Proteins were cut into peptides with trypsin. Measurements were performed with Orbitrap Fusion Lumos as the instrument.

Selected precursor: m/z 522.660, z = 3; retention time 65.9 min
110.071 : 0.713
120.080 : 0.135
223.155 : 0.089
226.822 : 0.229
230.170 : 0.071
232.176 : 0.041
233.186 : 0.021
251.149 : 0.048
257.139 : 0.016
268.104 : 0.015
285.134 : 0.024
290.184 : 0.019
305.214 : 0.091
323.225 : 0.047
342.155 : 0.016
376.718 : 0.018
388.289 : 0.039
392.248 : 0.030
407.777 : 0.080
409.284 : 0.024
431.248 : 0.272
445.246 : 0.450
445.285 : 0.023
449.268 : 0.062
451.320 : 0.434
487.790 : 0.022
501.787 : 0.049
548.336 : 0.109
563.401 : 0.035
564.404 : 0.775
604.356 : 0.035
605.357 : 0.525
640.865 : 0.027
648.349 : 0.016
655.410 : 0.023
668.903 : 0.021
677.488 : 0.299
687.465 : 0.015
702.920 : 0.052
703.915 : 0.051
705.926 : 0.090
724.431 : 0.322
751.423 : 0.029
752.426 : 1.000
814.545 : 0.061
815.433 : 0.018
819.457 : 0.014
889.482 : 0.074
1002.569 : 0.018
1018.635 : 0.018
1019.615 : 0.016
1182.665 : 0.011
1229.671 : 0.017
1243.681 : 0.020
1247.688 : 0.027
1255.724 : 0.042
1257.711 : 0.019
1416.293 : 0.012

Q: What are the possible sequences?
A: [TMTpro]-SGVGFHILK[TMTpro]
Estimated confidence: 0.99

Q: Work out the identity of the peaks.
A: 451.320: y1; 564.404: y2; 677.488: y3; 814.545: y4; 407.777: y4²⁺; 1018.635: y6; 392.248: b1; 449.268: b2; 548.336: b3; 605.357: b4; 752.426: b5; 889.482: b6; 445.246: b6²⁺; 1002.569: b7; 501.787: b7²⁺; 724.431: a5; 223.155: int HI-CO; 251.149: int HI; 257.139: int FH-CO; 285.134: int FH; 342.155: int GFH; 110.071: imm H; 120.080: imm F; 305.214: whole tag

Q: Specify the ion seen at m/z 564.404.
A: The annotation at m/z 564.404 is y2, which stands for the last 2 residues (LK), charge 1+.